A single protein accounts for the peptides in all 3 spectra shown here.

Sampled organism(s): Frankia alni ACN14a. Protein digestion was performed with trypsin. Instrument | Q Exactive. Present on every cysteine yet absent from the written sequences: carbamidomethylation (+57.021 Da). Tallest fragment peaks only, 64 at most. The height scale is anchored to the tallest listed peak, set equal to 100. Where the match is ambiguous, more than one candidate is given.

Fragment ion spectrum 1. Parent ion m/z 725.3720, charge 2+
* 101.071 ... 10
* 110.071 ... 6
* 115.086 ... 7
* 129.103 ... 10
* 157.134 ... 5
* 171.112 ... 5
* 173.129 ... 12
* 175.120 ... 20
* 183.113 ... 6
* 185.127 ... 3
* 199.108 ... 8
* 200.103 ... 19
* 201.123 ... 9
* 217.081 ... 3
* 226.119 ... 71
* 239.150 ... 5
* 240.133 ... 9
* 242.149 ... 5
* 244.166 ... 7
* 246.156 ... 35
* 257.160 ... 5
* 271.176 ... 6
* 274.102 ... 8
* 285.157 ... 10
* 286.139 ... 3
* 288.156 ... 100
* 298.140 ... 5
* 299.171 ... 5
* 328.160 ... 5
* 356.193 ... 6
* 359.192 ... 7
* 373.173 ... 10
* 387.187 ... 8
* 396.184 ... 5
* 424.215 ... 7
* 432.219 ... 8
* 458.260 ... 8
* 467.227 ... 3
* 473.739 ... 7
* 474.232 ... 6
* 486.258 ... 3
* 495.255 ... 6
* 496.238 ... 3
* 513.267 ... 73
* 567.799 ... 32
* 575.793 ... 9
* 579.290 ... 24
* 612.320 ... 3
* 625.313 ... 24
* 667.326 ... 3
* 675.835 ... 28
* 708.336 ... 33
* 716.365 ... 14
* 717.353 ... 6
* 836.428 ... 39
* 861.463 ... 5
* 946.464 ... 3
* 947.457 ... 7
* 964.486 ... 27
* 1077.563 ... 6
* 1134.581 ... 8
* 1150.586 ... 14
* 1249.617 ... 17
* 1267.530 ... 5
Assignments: 101.071: imm(Q), 171.112: internal-GL, 173.129: a2, 175.120: y1, 183.113: b2-H2O, 201.123: b2, 217.081: internal-TD, 242.149: internal-LQ, 246.156: y2, 257.160: internal-QK, 274.102: internal-TDG, 286.139: internal-DGL, 288.156: a3, 298.140: b3-H2O, 299.171: internal-GLQ, 373.173: b4, 387.187: internal-TDGL, 432.219: y4, 458.260: a5, 473.739: y8-H2O++, 474.232: y8-NH3++, 486.258: b5, 567.799: y10++, 579.290: y5, 625.313: y11++, 667.326: y12-NH3++, 675.835: y12++, 708.336: y6, 716.365: precursor-H2O++, 836.428: y7, 946.464: y8-H2O, 947.457: y8-NH3, 964.486: y8, 1077.563: y9, 1134.581: y10, 1249.617: y11
Potential peptides:
* VTDGLQKEFGEAR, probability 0.99

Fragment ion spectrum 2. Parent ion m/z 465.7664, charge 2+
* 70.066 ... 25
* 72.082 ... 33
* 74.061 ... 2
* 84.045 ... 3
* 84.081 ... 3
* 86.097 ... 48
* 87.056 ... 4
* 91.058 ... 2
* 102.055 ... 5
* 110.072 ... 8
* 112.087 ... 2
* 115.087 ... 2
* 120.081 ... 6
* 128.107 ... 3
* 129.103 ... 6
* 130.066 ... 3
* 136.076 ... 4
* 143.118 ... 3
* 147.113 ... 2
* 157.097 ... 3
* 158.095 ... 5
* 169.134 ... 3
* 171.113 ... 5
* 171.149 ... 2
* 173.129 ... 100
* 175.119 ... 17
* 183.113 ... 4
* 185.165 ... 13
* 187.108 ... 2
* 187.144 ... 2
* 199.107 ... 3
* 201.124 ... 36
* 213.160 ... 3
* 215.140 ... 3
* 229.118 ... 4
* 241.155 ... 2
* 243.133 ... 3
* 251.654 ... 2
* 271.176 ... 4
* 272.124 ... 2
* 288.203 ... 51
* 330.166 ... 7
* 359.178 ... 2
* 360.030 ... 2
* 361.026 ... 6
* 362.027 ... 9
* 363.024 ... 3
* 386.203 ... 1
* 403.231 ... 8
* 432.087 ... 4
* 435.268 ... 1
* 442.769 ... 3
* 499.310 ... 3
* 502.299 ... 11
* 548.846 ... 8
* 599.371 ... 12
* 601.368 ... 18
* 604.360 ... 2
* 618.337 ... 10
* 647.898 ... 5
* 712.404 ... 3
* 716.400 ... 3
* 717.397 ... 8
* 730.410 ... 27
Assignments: 72.082: imm(V), 84.045: imm(E-H2O), 86.097: imm(L/I), 102.055: imm(E), 112.087: imm(R-NH3), 173.129: a2, 175.119: y1, 183.113: b2-H2O, 201.124: b2, 215.140: internal-LE-CO, 229.118: internal-EV, 243.133: internal-LE, 251.654: y4++, 271.176: y2-NH3, 288.203: y2, 330.166: b3, 386.203: y3-NH3, 403.231: y3, 502.299: y4, 601.368: y5, 712.404: y6-H2O, 730.410: y6
Potential peptides:
* SLEVVDLR, probability 0.99

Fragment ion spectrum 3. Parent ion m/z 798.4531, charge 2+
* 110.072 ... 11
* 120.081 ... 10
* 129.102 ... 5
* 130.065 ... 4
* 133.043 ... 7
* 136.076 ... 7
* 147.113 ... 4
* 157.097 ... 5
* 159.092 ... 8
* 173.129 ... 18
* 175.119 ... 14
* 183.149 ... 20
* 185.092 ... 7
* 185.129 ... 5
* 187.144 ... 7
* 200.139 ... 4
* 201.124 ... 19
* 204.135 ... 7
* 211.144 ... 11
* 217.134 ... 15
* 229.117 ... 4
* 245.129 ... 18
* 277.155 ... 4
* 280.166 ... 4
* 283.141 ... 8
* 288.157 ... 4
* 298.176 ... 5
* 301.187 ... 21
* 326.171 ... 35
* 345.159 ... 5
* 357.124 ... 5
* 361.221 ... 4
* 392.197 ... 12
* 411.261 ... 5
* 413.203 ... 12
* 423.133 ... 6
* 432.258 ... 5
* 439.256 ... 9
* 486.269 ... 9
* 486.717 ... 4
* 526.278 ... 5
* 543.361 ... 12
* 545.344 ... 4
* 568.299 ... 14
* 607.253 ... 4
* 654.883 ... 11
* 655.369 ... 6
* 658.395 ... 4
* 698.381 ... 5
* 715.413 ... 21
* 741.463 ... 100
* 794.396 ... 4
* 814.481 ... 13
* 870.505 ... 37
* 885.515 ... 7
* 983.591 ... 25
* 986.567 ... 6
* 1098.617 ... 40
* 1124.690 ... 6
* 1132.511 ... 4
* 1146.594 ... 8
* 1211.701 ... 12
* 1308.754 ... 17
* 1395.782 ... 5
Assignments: 157.097: internal-SP-CO, 173.129: a2, 175.119: y1, 183.149: internal-PL-CO, 185.092: internal-SP, 201.124: b2, 211.144: internal-PL, 229.117: internal-LD, 280.166: internal-LSP-H2O, 288.157: b3, 298.176: internal-LSP, 326.171: internal-PLD, 361.221: y3, 411.261: internal-LSPL, 413.203: internal-SPLD, 432.258: y4, 439.256: internal-PLDL, 545.344: y5, 568.299: internal-PLDLE, 654.883: y12++, 741.463: y7, 870.505: y8, 983.591: y9, 1098.617: y10, 1211.701: y11, 1308.754: y12, 1395.782: y13
Potential peptides:
* SLSPLDLEPVLASVR, probability 0.99
Another precursor seems to contribute: IACFDPGQTAAICTAVGDALLAR [z=3] - 185.129: b2, 345.159: b3, 543.361: y5, 607.253: b5, 715.413: y7, 814.481: y8, 885.515: y9, 986.567: y10, 1132.511: b11, 1146.594: y11

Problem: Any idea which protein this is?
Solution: Pyruvate dehydrogenase E1 component, beta subunit (FRAAL0070, Q0RUI7).

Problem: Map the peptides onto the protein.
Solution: VTDGLQKEFGEAR (65-77), SLEVVDLR (262-269), SLSPLDLEPVLASVR (270-284).

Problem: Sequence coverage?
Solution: Out of 357 residues, 36; that is 10%.